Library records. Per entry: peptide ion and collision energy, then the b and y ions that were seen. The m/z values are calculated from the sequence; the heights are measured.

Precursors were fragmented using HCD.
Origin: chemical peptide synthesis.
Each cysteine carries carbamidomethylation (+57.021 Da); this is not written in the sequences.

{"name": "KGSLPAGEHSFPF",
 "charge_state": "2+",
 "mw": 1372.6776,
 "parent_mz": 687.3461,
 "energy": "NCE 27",
 "mzs": [186.124,263.139,386.240,410.207,439.230,482.746,554.330,556.280,604.807,634.298,740.394,877.453,964.485,988.452,1111.553,1245.590],
 "intensities": [1,100,8,8,6,18,1,13,7,2,4,5,8,9,45,2],
 "label": ["b2","y2","b4","y3","b9++","b10++","b6","b11++","b12++","y5","b8","b9","b10","y9","b11","y12"]}

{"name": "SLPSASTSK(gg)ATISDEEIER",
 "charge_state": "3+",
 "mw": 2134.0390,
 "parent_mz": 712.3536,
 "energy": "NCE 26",
 "mzs": [175.119,201.123,298.176,304.162,417.246,456.245,495.741,546.288,573.293,673.352,675.331,702.852,746.368,790.358,796.892,840.408,875.926,877.390,919.442,967.969,990.474,1091.521,1145.580,1162.559],
 "intensities": [5,18,1,2,4,2,2,8,4,2,9,6,4,15,4,11,10,65,14,100,20,18,2,13],
 "label": ["y1","b2","b3","y2","y3","b5","y8++","y4","b11++","b13++","y5","y11++","y12++","y6","y13++","y14++","y15++","y7","y16++","y17++","y8","y9","b11","y10"]}

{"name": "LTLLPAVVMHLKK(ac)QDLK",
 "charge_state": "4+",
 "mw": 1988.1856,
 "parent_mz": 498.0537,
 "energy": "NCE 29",
 "mzs": [147.113,215.139,260.197,328.223,441.307,516.969,526.317,554.664,591.837,641.371,673.388,690.905,726.424,774.950,801.483,831.492,1051.626,1182.666],
 "intensities": [11,33,21,8,4,100,5,5,13,22,3,31,20,92,3,13,3,3],
 "label": ["y1","b2","y2","b3","b4","y13+++","y8++","y14+++","y9++","y10++","y5","y11++","y12++","y13++","y6","y14++","y8","y9"]}